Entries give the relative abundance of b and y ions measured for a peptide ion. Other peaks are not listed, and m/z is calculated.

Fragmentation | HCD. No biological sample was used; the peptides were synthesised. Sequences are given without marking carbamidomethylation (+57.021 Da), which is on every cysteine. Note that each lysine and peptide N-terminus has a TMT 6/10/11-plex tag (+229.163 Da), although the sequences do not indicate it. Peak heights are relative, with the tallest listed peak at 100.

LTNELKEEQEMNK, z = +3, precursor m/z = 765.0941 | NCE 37
Peak: 343.254, Intensity: 75 b1 / Peak: 376.276, Intensity: 100 y1 / Peak: 444.302, Intensity: 17 b2 / Peak: 490.319, Intensity: 33 y2 / Peak: 558.345, Intensity: 17 b3 /
Peak: 579.368, Intensity: 25 b6(2+) / Peak: 621.359, Intensity: 50 y3 / Peak: 643.890, Intensity: 33 b7(2+) / Peak: 687.387, Intensity: 58 b4 / Peak: 708.411, Intensity: 42 b8(2+) /
Peak: 747.405, Intensity: 33 y8(2+) / Peak: 750.402, Intensity: 42 y4 / Peak: 772.440, Intensity: 33 b9(2+) / Peak: 800.472, Intensity: 25 b5 / Peak: 803.947, Intensity: 25 y9(2+) /
Peak: 836.962, Intensity: 42 b10(2+) / Peak: 868.469, Intensity: 8 y10(2+) / Peak: 878.460, Intensity: 33 y5 / Peak: 902.482, Intensity: 33 b11(2+) / Peak: 925.490, Intensity: 25 y11(2+) /
Peak: 959.503, Intensity: 17 b12(2+) / Peak: 976.014, Intensity: 50 y12(2+) / Peak: 1007.503, Intensity: 33 y6 / Peak: 1136.546, Intensity: 25 y7

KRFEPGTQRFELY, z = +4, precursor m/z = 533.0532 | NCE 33
Peak: 182.081, Intensity: 38 y1 / Peak: 248.515, Intensity: 2 b2(3+) / Peak: 295.165, Intensity: 5 y2 / Peak: 297.537, Intensity: 1 b3(3+) / Peak: 340.552, Intensity: 30 b4(3+) /
Peak: 372.903, Intensity: 2 b5(3+) / Peak: 391.910, Intensity: 2 b6(3+) / Peak: 425.592, Intensity: 2 b7(3+) / Peak: 468.278, Intensity: 1 b8(3+) / Peak: 510.324, Intensity: 6 b4(2+) /
Peak: 520.312, Intensity: 9 b9(3+) / Peak: 569.335, Intensity: 5 b10(3+) / Peak: 587.361, Intensity: 2 b6(2+) / Peak: 612.349, Intensity: 100 b11(3+) / Peak: 650.044, Intensity: 38 b12(3+) /
Peak: 727.377, Intensity: 1 y5 / Peak: 855.436, Intensity: 2 y6 / Peak: 1110.558, Intensity: 6 y9

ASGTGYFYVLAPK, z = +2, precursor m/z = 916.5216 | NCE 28
Peak: 301.207, Intensity: 8 b1 / Peak: 376.276, Intensity: 5 y1 / Peak: 388.239, Intensity: 4 b2 / Peak: 445.261, Intensity: 3 b3 / Peak: 473.328, Intensity: 100 y2 /
Peak: 544.366, Intensity: 29 y3 / Peak: 546.308, Intensity: 5 b4 / Peak: 603.330, Intensity: 4 b5 / Peak: 657.450, Intensity: 15 y4 / Peak: 756.518, Intensity: 7 y5 /
Peak: 766.393, Intensity: 10 b6 / Peak: 913.462, Intensity: 13 b7 / Peak: 919.581, Intensity: 6 y6 / Peak: 1066.650, Intensity: 4 y7 / Peak: 1076.525, Intensity: 11 b8 /
Peak: 1175.593, Intensity: 16 b9 / Peak: 1286.735, Intensity: 2 y9 / Peak: 1288.677, Intensity: 19 b10 / Peak: 1359.715, Intensity: 28 b11 / Peak: 1444.804, Intensity: 2 y11 /
Peak: 1531.836, Intensity: 2 y12

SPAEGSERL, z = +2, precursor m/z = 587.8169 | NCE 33
Peak: 132.102, Intensity: 3 y1 / Peak: 288.203, Intensity: 34 y2 / Peak: 317.202, Intensity: 100 b1 / Peak: 417.246, Intensity: 2 y3 / Peak: 429.719, Intensity: 7 y8(2+) /
Peak: 485.292, Intensity: 15 b3 / Peak: 522.270, Intensity: 88 b8(2+) / Peak: 561.299, Intensity: 56 y5 / Peak: 614.335, Intensity: 68 b4 / Peak: 671.356, Intensity: 16 b5 /
Peak: 690.342, Intensity: 5 y6 / Peak: 758.388, Intensity: 16 b6 / Peak: 761.379, Intensity: 4 y7 / Peak: 858.432, Intensity: 91 y8 / Peak: 887.431, Intensity: 32 b7

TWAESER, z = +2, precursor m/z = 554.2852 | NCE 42
Peak: 175.119, Intensity: 100 y1 / Peak: 304.162, Intensity: 4 y2 / Peak: 331.218, Intensity: 25 b1 / Peak: 391.194, Intensity: 29 y3 / Peak: 517.297, Intensity: 24 b2 /
Peak: 520.236, Intensity: 7 y4 / Peak: 588.334, Intensity: 38 b3 / Peak: 591.273, Intensity: 14 y5 / Peak: 717.377, Intensity: 37 b4 / Peak: 777.353, Intensity: 18 y6 /
Peak: 804.409, Intensity: 14 b5

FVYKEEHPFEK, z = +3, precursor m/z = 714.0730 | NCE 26
Peak: 375.223, Intensity: 17 y4(2+) / Peak: 376.276, Intensity: 17 y1 / Peak: 377.239, Intensity: 7 b1 / Peak: 443.753, Intensity: 3 y5(2+) / Peak: 476.307, Intensity: 7 b2 /
Peak: 498.818, Intensity: 3 b4(2+) / Peak: 505.318, Intensity: 10 y2 / Peak: 508.274, Intensity: 3 y6(2+) / Peak: 563.339, Intensity: 10 b5(2+) / Peak: 627.860, Intensity: 41 b6(2+) /
Peak: 652.387, Intensity: 10 y3 / Peak: 696.390, Intensity: 100 b7(2+) / Peak: 744.916, Intensity: 3 b8(2+) / Peak: 749.440, Intensity: 93 y4 / Peak: 751.424, Intensity: 10 y8(2+) /
Peak: 818.450, Intensity: 3 b9(2+) / Peak: 832.956, Intensity: 10 y9(2+) / Peak: 882.490, Intensity: 14 y10(2+) / Peak: 882.972, Intensity: 17 b10(2+) / Peak: 886.498, Intensity: 14 y5 /
Peak: 1015.541, Intensity: 3 y6 / Peak: 1125.671, Intensity: 7 b5 / Peak: 1254.714, Intensity: 10 b6 / Peak: 1391.772, Intensity: 7 b7

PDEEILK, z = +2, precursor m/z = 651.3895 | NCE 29
Peak: 376.276, Intensity: 60 y1 / Peak: 442.250, Intensity: 100 b2 / Peak: 489.360, Intensity: 39 y2 / Peak: 571.292, Intensity: 39 b3 / Peak: 602.444, Intensity: 20 y3 /
Peak: 700.335, Intensity: 40 b4 / Peak: 731.486, Intensity: 27 y4 / Peak: 813.419, Intensity: 25 b5 / Peak: 860.529, Intensity: 85 y5 / Peak: 926.503, Intensity: 33 b6 /
Peak: 975.556, Intensity: 11 y6

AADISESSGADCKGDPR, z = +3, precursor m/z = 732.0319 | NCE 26
Peak: 272.172, Intensity: 80 y2 / Peak: 481.258, Intensity: 1 y6(2+) / Peak: 487.271, Intensity: 3 b3 / Peak: 961.962, Intensity: 100 b15(2+)

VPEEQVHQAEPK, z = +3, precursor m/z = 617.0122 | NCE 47
Peak: 237.168, Intensity: 3 y2(2+) / Peak: 329.239, Intensity: 82 b1 / Peak: 376.276, Intensity: 26 y1 / Peak: 426.291, Intensity: 2 b2 / Peak: 469.766, Intensity: 1 y6(2+) /
Peak: 473.328, Intensity: 100 y2 / Peak: 524.785, Intensity: 2 b7(2+) / Peak: 555.334, Intensity: 29 b3 / Peak: 602.371, Intensity: 6 y3 / Peak: 673.408, Intensity: 14 y4 /
Peak: 684.377, Intensity: 34 b4 / Peak: 801.467, Intensity: 5 y5 / Peak: 812.435, Intensity: 36 b5 / Peak: 911.504, Intensity: 12 b6 / Peak: 938.526, Intensity: 2 y6

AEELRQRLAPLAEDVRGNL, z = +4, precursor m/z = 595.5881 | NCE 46
Peak: 132.102, Intensity: 9 y1 / Peak: 246.145, Intensity: 2 y2 / Peak: 301.207, Intensity: 27 b1 / Peak: 371.551, Intensity: 33 b7(3+) / Peak: 409.245, Intensity: 9 b8(3+) /
Peak: 414.742, Intensity: 16 b5(2+) / Peak: 430.250, Intensity: 53 b2 / Peak: 432.924, Intensity: 5 b9(3+) / Peak: 459.267, Intensity: 9 y4 / Peak: 465.275, Intensity: 16 b10(3+) /
Peak: 478.772, Intensity: 6 b6(2+) / Peak: 502.970, Intensity: 11 b11(3+) / Peak: 526.649, Intensity: 7 b12(3+) / Peak: 556.822, Intensity: 8 b7(2+) / Peak: 558.336, Intensity: 100 y5 /
Peak: 559.292, Intensity: 66 b3 / Peak: 569.663, Intensity: 14 b13(3+) / Peak: 569.992, Intensity: 16 y15(3+) / Peak: 607.687, Intensity: 5 y16(3+) / Peak: 608.006, Intensity: 60 b14(3+) /
Peak: 613.364, Intensity: 5 b8(2+) / Peak: 650.701, Intensity: 2 y17(3+) / Peak: 672.377, Intensity: 6 b4 / Peak: 673.363, Intensity: 21 y6 / Peak: 697.409, Intensity: 7 b10(2+) /
Peak: 753.951, Intensity: 5 b11(2+) / Peak: 802.405, Intensity: 13 y7 / Peak: 873.442, Intensity: 31 y8 / Peak: 911.505, Intensity: 5 b14(2+) / Peak: 986.527, Intensity: 6 y9 /
Peak: 1083.579, Intensity: 7 y10

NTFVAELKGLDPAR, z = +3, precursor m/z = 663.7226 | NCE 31
Peak: 175.119, Intensity: 18 y1 / Peak: 246.156, Intensity: 1 y2 / Peak: 343.209, Intensity: 100 y3 / Peak: 344.213, Intensity: 29 b1 / Peak: 445.261, Intensity: 2 b2 /
Peak: 549.845, Intensity: 4 y8(2+) / Peak: 592.329, Intensity: 4 b3 / Peak: 628.341, Intensity: 2 y6 / Peak: 649.885, Intensity: 2 y10(2+) / Peak: 681.413, Intensity: 6 b8(2+) /
Peak: 691.398, Intensity: 3 b4 / Peak: 699.419, Intensity: 1 y11(2+) / Peak: 709.924, Intensity: 2 b9(2+) / Peak: 762.435, Intensity: 1 b5 / Peak: 766.466, Intensity: 2 b10(2+) /
Peak: 772.954, Intensity: 1 y12(2+) / Peak: 823.477, Intensity: 2 y13(2+) / Peak: 823.980, Intensity: 79 b11(2+) / Peak: 872.506, Intensity: 1 b12(2+) / Peak: 891.477, Intensity: 3 b6 /
Peak: 908.024, Intensity: 3 b13(2+)